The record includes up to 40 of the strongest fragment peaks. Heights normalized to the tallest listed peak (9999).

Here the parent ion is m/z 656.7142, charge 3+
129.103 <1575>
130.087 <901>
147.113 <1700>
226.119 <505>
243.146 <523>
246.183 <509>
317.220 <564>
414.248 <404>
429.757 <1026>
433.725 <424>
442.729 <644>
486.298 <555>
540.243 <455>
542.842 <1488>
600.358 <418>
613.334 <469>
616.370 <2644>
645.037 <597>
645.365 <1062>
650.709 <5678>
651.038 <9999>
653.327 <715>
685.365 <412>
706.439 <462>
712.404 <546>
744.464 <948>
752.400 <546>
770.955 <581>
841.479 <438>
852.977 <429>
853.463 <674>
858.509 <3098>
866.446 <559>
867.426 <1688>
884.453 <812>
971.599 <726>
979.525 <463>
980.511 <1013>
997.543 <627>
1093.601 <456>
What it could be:
1. QGNKELVDLINKGIEAVK [0.99]
Elemental formula: C86H150N24O28 | Monoisotopic mass: 1967.1051 Da | Mass error: +7.9 ppm | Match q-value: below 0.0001 | From protein: Amino acid ABC transporter, periplasmic amino acid-binding protein (DVU_1238, Q72CP5) | Protein positions: 214-231 | Taxon: Nitratidesulfovibrio vulgaris | Observed mass: 1967.121 Da | Order taken from the database: Q1-K4, L6-V7, G13-E15
Interpreted peaks:
| m/z | ion |
|---|---|
| 129.103 | y1-H2O |
| 130.087 | y1-NH3 |
| 147.113 | y1 |
| 243.146 | int NK |
| 246.183 | y2 |
| 317.220 | y3 |
| 429.757 | y8 2+ |
| 433.725 | b8-H2O 2+ |
| 442.729 | b8 2+ |
| 486.298 | y9 2+ |
| 540.243 | b5-NH3 |
| 542.842 | y10 2+ |
| 600.358 | y11 2+ |
| 616.370 | y6 |
| 650.709 | precursor-H2O 3+ |
| 651.038 | precursor-NH3 3+ |
| 653.327 | b6-NH3 |
| 706.439 | y13 2+ |
| 744.464 | y7 |
| 752.400 | b7-NH3 |
| 770.955 | y14 2+ |
| 841.479 | y8-NH3 |
| 852.977 | b16-H2O 2+ |
| 853.463 | b16-NH3 2+ |
| 858.509 | y8 |
| 866.446 | b8-H2O |
| 867.426 | b8-NH3 |
| 884.453 | b8 |
| 971.599 | y9 |
| 979.525 | b9-H2O |
| 980.511 | b9-NH3 |
| 997.543 | b9 |
| 1093.601 | b10-NH3 |

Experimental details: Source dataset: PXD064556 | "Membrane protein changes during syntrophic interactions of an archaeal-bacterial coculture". Species in the dataset: Nitratidesulfovibrio vulgaris str. Hildenborough and Methanococcus maripaludis S2. The sample: material: whole cells; medium: CCMA medium, anaerobic, 37 °C; time: stationary phase. The protease here was trypsin. Tandem mass spectra were obtained on Orbitrap Exploris 480 by means of HCD fragmentation.